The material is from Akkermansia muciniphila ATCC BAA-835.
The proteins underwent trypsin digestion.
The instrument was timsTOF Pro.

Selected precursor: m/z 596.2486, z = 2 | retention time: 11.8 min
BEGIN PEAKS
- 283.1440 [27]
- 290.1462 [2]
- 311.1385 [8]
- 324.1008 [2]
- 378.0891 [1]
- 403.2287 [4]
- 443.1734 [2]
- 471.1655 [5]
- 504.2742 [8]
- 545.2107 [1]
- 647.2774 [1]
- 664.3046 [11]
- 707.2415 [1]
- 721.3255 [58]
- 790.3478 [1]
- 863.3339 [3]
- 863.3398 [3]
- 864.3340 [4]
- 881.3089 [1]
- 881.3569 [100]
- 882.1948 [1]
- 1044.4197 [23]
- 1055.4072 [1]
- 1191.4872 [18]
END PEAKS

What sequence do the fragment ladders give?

The precursor, m/z 596.2486 with charge state 2+, has neutral mass 1190.483 Da.

y ions read from the C-terminal end; the starting point is water plus a proton (19.018):
y2 290.1462: +271.1284 = a mass that would fit D + R
y3 403.2287: +113.0825 = L/I
y4 504.2742: +101.0455 = T
y5 664.3046: +160.0304 = C(+57.02)
y6 721.3255: +57.0209 = G
y7 881.3569: +160.0314 = C(+57.02)
y8 1044.4197: +163.0628 = Y
Between the last y ion and the whole peptide (MH+): 147.07 = F

Start at 1.007 (a proton) and follow the b series from the N-terminus:
b2 311.1385: +310.1312 = a mass that would fit F + Y
b3 471.1655: +160.0270 = C(+57.02)

What the steps support is FYC(+57.02)GC(+57.02)TL[gap 271.1284]; they leave the rest open. L = Leu or Ile.

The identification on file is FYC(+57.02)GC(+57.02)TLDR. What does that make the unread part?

DR weighs 271.128, for the gap of 271.1284.
The whole peptide comes to 1190.485 Da, against 1190.483 measured.

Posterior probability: 99%
Fragment matches:
  881.3569 y7
  721.3255 y6
  283.1440 a2
  1044.4197 y8
  1191.4872 precursor
  664.3046 y5
  504.2742 y4
  311.1385 b2
  471.1655 b3
  403.2287 y3
  864.3340 y7-NH3
  863.3398 y7-H2O
  290.1462 y2
  324.1008 int(YC(+57.02))
  443.1734 a3
  378.0891 int(C(+57.02)GC(+57.02))
  647.2774 y5-NH3